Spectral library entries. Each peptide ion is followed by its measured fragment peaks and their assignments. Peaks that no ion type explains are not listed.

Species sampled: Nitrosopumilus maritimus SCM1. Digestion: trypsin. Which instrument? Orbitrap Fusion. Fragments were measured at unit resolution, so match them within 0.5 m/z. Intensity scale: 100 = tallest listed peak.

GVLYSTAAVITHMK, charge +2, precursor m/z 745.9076
129.1|33 (a2+);
136.1|100 (Imm-Y);
147.1|23 (y1+);
157.1|17 (b2+);
242.2|17 (a3+);
261.1|17 (y2-NH3+);
270.2|47 (b3+);
278.2|12 (y2+);
405.3|16 (a4+);
415.3|14 (y3+ or b4-H2O+);
516.3|20 (y4+);
520.3|13 (b5+);
611.4|13 (y5-H2O+ or y11++);
629.4|22 (y5+);
667.9|12 (y12++);
728.5|22 (y6+);
799.5|28 (y7+);
800.4|14 (y7+ isotope);
870.6|24 (y8+);
871.4|16 (y8+ isotope);
971.6|32 (y9+);
972.6|16 (y9+ isotope);
1058.6|76 (y10+);
1059.6|42 (y10+ isotope);
1221.7|45 (y11+);
1222.6|18 (y11+ isotope);
1326.8|18 (b13-H2O+);
1327.7|15 (b13-H2O+ isotope)
Estimated confidence: 0.99

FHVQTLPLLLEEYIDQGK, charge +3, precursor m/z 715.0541
147.1|12 (y1+);
204.1|9 (y2+);
332.2|13 (y3+);
412.3|27 (b7++);
447.2|37 (y4+);
468.8|19 (b8++);
525.4|14 (b9++);
560.3|25 (y5+);
582.1|9 (b10++);
595.3|17 (b5-H2O+ or y10-H2O++);
613.4|19 (b5+);
708.4|26 (b6-H2O+);
723.3|37 (y6+);
724.3|22 (y6+ isotope);
726.4|75 (b6+);
727.5|26 (b6+ isotope);
823.4|12 (b7+);
834.4|12 (y7-H2O+);
835.4|14 (y7-NH3+);
852.5|86 (y7+);
853.4|18 (y7+ isotope);
936.5|100 (b8+);
937.6|40 (b8+ isotope);
963.5|14 (y8-H2O+);
981.6|59 (y8+);
982.4|35 (y8+ isotope);
1049.6|42 (b9+);
1050.6|33 (b9+ isotope);
1094.5|53 (y9+);
1095.6|28 (y9+ isotope);
1207.7|19 (y10+);
1208.6|11 (y10+ isotope)
Estimated confidence: 0.99

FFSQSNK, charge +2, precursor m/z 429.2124
129.1|29 (y1-H2O+);
147.1|13 (y1+);
244.2|17 (y2-NH3+);
261.2|15 (y2+);
267.2|74 (a2+);
295.2|12 (b2+);
331.2|6 (y3-NH3+);
348.2|33 (y3+);
459.3|9 (y4-NH3+);
476.3|7 (y4+);
545.3|7 (y5-H2O+);
546.3|7 (y5-NH3+);
547.3|3 (y5-NH3+ isotope);
563.3|100 (y5+);
564.3|26 (y5+ isotope);
692.4|7 (y6-H2O+);
710.4|34 (y6+);
711.4|10 (b6+)
Estimated confidence: 0.99

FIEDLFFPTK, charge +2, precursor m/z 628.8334
129.1|13 (y1-H2O+);
147.1|8 (y1+);
233.2|100 (a2+);
243.2|4 (b2-H2O+);
248.1|4 (y2+);
261.2|22 (b2+);
327.2|7 (y3-H2O+);
345.2|63 (y3+);
487.3|5 (b4-H2O+);
492.3|22 (y4+);
505.3|15 (b4+);
639.4|17 (y5+);
640.4|7 (y5+ isotope);
752.4|13 (y6+);
753.5|5 (y6+ isotope);
867.5|20 (y7+);
868.5|12 (y7+ isotope);
978.5|10 (y8-H2O+);
996.6|73 (y8+);
1109.6|6 (y9+)
Estimated confidence: 0.99

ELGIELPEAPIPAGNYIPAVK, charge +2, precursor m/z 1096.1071
225.1|5 (b2-H2O+);
243.2|8 (b2+);
246.1|3 (y2+);
282.1|4 (b3-H2O+);
300.1|20 (b3+);
385.3|11 (a4+);
395.3|18 (b4-H2O+);
413.3|23 (b4+);
414.4|52 (y4+);
415.4|10 (y4+ isotope);
514.3|8 (a5+);
524.3|22 (b5-H2O+);
525.3|8 (b5-H2O+ isotope);
527.4|4 (y5+);
542.3|35 (b5+);
543.3|11 (b5+ isotope);
627.4|16 (a6+);
637.4|7 (b6-H2O+);
655.4|17 (b6+);
656.4|8 (b6+ isotope);
769.0|7 (y15++);
825.5|6 (y16++);
861.5|9 (y8+);
862.5|4 (y8+ isotope);
952.6|12 (b9+);
953.5|5 (b9+ isotope);
1029.6|50 (y10+);
1030.6|26 (y10+ isotope);
1239.8|67 (y12+);
1240.8|37 (y12+ isotope);
1310.8|16 (y13+);
1311.8|10 (y13+ isotope);
1439.9|3 (y14+);
1440.8|3 (y14+ isotope);
1519.9|6 (y15-NH3+);
1536.9|100 (y15+);
1537.9|99 (y15+ isotope);
1650.0|6 (y16+);
1651.0|5 (y16+ isotope)
Estimated confidence: 0.99